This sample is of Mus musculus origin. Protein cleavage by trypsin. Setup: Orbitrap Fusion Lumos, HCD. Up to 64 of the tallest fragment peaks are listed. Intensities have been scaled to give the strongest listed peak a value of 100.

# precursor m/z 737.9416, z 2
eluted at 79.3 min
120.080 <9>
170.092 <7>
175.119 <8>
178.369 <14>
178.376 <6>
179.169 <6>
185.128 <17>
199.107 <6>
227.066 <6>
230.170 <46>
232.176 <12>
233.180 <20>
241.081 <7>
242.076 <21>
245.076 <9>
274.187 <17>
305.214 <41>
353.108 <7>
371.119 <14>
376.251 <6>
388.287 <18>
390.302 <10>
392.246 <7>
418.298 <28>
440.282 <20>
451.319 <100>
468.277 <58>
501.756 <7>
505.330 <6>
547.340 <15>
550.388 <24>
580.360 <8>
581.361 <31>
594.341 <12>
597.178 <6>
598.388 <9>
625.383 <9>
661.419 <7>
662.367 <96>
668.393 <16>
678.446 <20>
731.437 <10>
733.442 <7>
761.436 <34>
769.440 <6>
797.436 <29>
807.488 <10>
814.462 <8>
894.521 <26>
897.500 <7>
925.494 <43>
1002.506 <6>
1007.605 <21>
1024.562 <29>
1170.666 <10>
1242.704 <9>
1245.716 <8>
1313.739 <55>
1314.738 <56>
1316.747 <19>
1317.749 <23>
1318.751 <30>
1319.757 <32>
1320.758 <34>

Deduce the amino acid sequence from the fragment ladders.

Precursor record: m/z 737.9416 | charge 2+ | neutral mass 1473.869 Da.

In the y series, reading runs from the C-terminus and begins at water plus a proton (19.018):
y1 451.319: +432.301 = K(+304.21)
y2 550.388: +99.069 = V
y3 678.446: +128.058 = Q
y4 807.488: +129.042 = E
y5 894.521: +87.033 = S
y6 1007.605: +113.084 = L/I
From the end of the y ladder to the whole peptide (MH+): 467.27 = Y with the terminal +304.21

b ions read from the N-terminal end; the starting point is a proton (1.007):
b1 468.277: +467.270 = Y with the terminal +304.21
b2 581.361: +113.084 = L/I
b3 668.393: +87.032 = S
b4 797.436: +129.043 = E
b5 925.494: +128.058 = Q
b6 1024.562: +99.068 = V
Beyond the last b ion, up to the whole peptide (MH+, less water): 432.30 = K(+304.21)

It matches [+304.2071]-YLSEQVK[+304.2071], which is 1473.869 Da by calculation. Caveat: nothing in these steps tells L from I.

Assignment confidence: 99%
What each peak is:
intact tag	305.214
a1+	440.282
y1+	451.319
b1+	468.277
y2+	550.388
b2+	581.361
y3-NH3+	661.419
b3+	668.393
y3+	678.446
a4+	769.440
b4+	797.436
y4+	807.488
y5+	894.521
a5+	897.500
b5+	925.494
y6+	1007.605
b6+	1024.562